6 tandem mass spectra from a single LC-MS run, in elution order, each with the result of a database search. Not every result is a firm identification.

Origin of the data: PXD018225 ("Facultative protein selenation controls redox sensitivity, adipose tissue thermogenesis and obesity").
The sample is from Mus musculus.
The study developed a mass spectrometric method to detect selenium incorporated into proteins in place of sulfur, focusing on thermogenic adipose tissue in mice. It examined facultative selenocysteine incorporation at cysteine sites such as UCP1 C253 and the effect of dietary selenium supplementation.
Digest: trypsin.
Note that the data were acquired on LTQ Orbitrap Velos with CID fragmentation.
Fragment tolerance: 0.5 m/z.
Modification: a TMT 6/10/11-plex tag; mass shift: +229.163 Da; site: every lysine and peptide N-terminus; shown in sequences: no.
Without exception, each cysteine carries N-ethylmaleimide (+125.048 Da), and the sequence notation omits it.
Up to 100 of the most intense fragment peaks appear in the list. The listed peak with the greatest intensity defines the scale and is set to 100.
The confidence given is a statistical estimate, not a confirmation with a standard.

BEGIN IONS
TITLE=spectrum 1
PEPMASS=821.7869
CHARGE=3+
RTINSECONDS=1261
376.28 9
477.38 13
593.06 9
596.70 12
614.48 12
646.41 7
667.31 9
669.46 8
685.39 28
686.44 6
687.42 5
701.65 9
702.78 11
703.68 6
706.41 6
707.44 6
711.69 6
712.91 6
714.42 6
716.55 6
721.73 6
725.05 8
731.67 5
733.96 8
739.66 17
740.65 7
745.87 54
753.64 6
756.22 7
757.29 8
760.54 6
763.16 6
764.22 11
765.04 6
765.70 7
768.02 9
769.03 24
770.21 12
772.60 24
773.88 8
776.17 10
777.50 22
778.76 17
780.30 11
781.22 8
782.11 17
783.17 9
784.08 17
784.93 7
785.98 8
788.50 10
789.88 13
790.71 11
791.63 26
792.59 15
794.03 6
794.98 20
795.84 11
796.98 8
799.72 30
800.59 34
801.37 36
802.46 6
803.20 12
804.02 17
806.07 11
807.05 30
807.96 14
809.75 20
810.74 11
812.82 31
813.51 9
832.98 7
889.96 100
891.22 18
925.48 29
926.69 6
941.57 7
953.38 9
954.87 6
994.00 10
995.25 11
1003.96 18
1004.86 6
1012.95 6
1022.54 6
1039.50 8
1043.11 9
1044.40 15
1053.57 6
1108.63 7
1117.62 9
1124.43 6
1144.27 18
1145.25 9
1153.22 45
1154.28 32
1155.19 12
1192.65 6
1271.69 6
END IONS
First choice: GAVIDQLGGDLNSTPLHWAIR with an M+1 precursor
Est. probability: 60%
Fragment matches: 667.31 is b5-H2O; 685.39 is b5; 686.44 is b5+i; 769.03 is y14^2; 785.98 is b14^2; 813.51 is b6; 889.96 is y16^2; 891.22 is b16^2; 1003.96 is y18^2; 1022.54 is b9-H2O

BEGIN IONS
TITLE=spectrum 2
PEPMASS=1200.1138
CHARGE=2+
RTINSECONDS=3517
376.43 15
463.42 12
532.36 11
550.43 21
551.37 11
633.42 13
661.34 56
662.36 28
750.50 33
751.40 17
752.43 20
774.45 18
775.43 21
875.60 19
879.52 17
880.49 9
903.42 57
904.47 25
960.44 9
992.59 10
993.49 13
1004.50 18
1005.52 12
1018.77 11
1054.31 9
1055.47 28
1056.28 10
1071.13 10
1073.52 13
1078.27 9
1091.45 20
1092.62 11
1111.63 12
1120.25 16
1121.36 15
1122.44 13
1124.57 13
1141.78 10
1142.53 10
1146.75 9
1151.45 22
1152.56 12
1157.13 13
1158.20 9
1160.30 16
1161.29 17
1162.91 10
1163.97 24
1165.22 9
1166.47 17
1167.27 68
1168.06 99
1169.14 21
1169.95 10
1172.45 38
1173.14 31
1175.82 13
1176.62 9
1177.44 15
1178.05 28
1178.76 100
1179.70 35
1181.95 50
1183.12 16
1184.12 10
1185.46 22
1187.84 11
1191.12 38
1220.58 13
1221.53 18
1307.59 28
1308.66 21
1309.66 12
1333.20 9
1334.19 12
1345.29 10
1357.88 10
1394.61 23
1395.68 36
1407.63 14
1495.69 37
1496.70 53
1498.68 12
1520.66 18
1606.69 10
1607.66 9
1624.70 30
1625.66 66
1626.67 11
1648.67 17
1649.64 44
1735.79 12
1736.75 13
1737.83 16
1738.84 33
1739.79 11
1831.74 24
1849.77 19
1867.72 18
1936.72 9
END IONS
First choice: SSQEIETSSCLESLSSK with an M+1 precursor
Est. probability: 90%
Other candidates: SSQ(+0.98)EIETSSCLESLSSK [10%]
Deamidation and a 13C precursor both add about 1 Da.
Fragment matches, assuming the first: 532.36 is b3 or y3-H2O; 550.43 is y3; 661.34 is b4; 662.36 is b4+i; 750.50 is y5; 751.40 is y5+i; 774.45 is b5; 879.52 is y6; 880.49 is y6+i; 903.42 is b6; 904.47 is b6+i; 992.59 is y7; 1004.50 is b7; 1005.52 is b7+i; 1073.52 is b8-H2O; 1091.45 is b8; 1092.62 is b8+i; 1220.58 is y8; 1307.59 is y9; 1308.66 is y9+i; 1394.61 is y10; 1495.69 is y11; 1624.70 is y12; 1648.67 is b12; 1735.79 is b13; 1736.75 is b13+i; 1737.83 is y13; 1831.74 is b14-NH3

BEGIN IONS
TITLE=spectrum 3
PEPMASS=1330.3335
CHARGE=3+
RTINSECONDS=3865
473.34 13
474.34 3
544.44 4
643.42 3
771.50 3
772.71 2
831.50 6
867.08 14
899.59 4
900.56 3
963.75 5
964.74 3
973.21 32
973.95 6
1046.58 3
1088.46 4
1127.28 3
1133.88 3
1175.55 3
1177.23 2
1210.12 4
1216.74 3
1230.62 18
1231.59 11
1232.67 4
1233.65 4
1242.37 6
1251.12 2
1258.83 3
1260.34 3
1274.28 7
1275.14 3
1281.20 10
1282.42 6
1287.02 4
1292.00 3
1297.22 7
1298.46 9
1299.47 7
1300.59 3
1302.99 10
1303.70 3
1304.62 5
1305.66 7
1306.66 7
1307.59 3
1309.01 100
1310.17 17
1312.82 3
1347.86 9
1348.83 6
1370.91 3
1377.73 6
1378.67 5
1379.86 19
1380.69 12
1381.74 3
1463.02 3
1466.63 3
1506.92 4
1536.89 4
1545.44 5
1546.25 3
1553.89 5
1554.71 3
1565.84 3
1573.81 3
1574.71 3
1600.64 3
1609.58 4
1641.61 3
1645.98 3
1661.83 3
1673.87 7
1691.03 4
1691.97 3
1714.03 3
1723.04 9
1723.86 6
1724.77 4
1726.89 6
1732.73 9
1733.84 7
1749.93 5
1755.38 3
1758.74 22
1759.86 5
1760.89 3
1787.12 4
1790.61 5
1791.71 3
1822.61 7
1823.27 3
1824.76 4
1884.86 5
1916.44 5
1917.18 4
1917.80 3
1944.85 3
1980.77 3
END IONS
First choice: DAPWTSNSSEKAPDM(+15.99)SSSEEFPSFGAQVAPK with an M+1 precursor
Est. probability: 90%
Other candidates: DAPWTSNSSEKAP(+15.99)DMSSSEEFPSFGAQVAPK with an M+1 precursor [5%]
Localization is not certain.
Fragment matches, assuming the first: 473.34 is y2; 474.34 is y2+i; 544.44 is y3; 643.42 is y4; 771.50 is y5; 867.08 is b12^2; 899.59 is y7; 973.21 is b14^2; 1088.46 is b8; 1175.55 is b9; 1177.23 is b18^2; 1230.62 is y10; 1231.59 is y10+i; 1304.62 is b10; 1377.73 is y11; 1378.67 is y11+i; 1379.86 is b21^2; 1506.92 is y12; 1573.81 is b25^2; 1661.83 is b11; 1723.04 is b28^2 or y14; 1732.73 is b12; 1733.84 is b12+i; 1758.74 is b29^2; 1822.61 is y30^2; 1944.85 is b14

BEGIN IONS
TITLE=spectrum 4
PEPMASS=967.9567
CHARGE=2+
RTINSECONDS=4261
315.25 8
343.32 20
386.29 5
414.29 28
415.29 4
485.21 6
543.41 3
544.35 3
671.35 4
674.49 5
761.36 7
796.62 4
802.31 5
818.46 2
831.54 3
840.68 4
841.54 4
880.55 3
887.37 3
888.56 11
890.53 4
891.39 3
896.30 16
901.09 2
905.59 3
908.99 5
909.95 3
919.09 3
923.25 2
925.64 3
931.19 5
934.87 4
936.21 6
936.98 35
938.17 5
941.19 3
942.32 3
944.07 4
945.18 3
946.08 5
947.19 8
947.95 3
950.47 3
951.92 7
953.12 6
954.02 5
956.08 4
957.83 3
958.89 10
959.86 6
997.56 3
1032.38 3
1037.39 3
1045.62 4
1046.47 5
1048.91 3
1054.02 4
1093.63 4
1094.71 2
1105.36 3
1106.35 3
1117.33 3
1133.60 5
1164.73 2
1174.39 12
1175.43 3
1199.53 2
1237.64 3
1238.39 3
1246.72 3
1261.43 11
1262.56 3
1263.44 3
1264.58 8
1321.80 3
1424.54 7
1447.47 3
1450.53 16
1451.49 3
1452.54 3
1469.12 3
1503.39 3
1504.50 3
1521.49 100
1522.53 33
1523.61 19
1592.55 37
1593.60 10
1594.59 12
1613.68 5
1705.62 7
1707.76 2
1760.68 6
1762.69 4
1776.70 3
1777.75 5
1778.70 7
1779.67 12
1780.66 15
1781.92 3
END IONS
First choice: LAPYSGCSMGEYFR
Est. probability: 99%
Fragment matches: 315.25 is a1; 343.32 is b1; 386.29 is a2; 414.29 is b2; 415.29 is b2+i; 485.21 is y3; 671.35 is y5; 674.49 is b4; 761.36 is b5; 802.31 is y6; 818.46 is b6; 958.89 is precursor-H2O^2; 1046.47 is b7; 1117.33 is y8; 1133.60 is b8; 1174.39 is y9; 1175.43 is y9+i; 1261.43 is y10; 1262.56 is y10+i; 1264.58 is b9; 1424.54 is y11; 1450.53 is b11; 1451.49 is b11+i; 1504.50 is y12-NH3; 1521.49 is y12; 1522.53 is y12+i; 1592.55 is y13; 1593.60 is y13+i; 1613.68 is b12; 1760.68 is b13

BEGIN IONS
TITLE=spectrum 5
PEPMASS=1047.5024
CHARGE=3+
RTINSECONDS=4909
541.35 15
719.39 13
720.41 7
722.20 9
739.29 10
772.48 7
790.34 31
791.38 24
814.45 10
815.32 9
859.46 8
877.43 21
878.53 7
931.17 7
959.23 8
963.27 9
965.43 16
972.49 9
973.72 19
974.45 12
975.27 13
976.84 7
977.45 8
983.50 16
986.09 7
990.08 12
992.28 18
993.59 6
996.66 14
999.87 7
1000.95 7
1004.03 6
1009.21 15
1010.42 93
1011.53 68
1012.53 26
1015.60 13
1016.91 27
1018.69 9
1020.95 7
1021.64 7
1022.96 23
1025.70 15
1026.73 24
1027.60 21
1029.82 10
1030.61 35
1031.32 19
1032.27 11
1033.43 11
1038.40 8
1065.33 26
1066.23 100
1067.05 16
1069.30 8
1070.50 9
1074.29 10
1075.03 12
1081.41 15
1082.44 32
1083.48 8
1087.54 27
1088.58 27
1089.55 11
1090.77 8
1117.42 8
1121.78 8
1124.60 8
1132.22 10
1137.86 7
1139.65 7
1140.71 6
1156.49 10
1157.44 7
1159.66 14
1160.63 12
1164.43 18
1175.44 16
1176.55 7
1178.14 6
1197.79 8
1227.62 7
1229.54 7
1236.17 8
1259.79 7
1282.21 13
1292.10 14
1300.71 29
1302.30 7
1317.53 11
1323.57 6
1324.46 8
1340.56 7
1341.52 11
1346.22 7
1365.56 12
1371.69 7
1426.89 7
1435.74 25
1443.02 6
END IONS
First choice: EGTAMASPLPQDMEEELAPVGSEPGDPR with an M+1 precursor
Est. probability: 85%
Fragment matches: 541.35 is y5 or y11^2; 719.39 is b5; 720.41 is b5+i; 739.29 is y7-H2O; 790.34 is b6; 814.45 is y8; 859.46 is b7-H2O; 877.43 is b7; 878.53 is b7+i; 973.72 is b16^2; 974.45 is b8; 1010.42 is y10; 1011.53 is y10+i; 1081.41 is y11; 1087.54 is b9; 1132.22 is y21^2; 1175.44 is y22^2; 1323.57 is y13

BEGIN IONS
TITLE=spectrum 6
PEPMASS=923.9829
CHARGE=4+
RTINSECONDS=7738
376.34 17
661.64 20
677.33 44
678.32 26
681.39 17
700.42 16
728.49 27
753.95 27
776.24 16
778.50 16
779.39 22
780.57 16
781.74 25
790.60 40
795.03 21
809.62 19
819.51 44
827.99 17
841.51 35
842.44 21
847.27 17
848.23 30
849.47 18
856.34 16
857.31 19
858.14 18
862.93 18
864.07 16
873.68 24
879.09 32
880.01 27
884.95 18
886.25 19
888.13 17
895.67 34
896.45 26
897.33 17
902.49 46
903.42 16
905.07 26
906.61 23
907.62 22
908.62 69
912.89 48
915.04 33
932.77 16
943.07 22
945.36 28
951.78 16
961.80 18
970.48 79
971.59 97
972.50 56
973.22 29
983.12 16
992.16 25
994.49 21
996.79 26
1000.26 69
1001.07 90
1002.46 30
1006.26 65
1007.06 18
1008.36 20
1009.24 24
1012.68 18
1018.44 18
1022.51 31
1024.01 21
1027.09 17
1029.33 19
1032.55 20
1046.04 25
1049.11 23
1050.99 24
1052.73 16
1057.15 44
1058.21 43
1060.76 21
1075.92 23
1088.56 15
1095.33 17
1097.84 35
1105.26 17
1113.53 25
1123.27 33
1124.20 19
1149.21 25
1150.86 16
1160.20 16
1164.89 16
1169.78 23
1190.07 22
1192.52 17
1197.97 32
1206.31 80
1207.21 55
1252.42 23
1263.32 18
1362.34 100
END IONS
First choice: EQALGLEPTLGQLLGVAHHFDLDTETPANGYR with an M+1 precursor
Est. probability: 85%
Fragment matches: 677.33 is y6; 728.49 is b5; 778.50 is y7; 819.51 is b21^3; 841.51 is b6; 842.44 is b6+i; 895.67 is b23^3; 970.48 is b7; 1000.26 is y18^2; 1008.36 is y9; 1029.33 is b18^2; 1057.15 is y19^2; 1097.84 is b19^2; 1113.53 is y20^2; 1123.27 is y10; 1124.20 is y10+i; 1206.31 is y22^2